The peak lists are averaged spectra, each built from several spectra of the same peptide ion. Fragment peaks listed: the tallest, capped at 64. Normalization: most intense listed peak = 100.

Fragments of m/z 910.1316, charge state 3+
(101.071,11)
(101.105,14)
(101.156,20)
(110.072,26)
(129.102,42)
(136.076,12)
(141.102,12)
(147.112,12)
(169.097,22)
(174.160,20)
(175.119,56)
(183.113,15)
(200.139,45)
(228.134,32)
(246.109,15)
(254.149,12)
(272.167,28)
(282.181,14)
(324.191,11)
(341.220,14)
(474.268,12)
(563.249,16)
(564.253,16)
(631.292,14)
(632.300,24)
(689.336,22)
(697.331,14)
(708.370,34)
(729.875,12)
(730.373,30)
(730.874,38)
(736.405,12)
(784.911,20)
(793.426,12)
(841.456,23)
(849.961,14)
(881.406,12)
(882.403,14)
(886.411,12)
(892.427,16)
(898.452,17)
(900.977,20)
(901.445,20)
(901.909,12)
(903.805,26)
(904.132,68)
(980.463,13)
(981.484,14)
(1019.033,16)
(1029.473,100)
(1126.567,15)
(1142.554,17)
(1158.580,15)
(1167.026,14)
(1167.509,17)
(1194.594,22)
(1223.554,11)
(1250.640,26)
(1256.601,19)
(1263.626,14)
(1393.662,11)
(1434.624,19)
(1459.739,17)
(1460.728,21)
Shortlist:
1. QVLASN[Deamidated]KLEHTLHNLPAGDWAAGER [0.90]
Elemental formula: C119H186N36O38 | Calculated monoisotopic mass: 2727.3729 Da | Explained intensity: 40% | Bonds covered: 8 of 24 | Residues the ladder does not order: Q1-V2, A4-L12, P16-D19, W20-E24
Ion assignments: 101.07: a1; 101.11: K immonium; 110.07: H immonium; 175.12: y1; 200.14: a2; 228.13: b2; 282.18: int(LPA); 324.19: b3-NH3; 341.22: b3; 689.34: y6; 697.33: y13 2+; 784.91: b14-H2O 2+; 841.46: b15-H2O 2+; 904.13: p-H2O 3+; 1029.47: y10; 1142.55: y11; 1194.59: y22 2+; 1256.60: y12; 1393.66: y13

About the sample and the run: Species: Escherichia coli. Frag. method: HCD.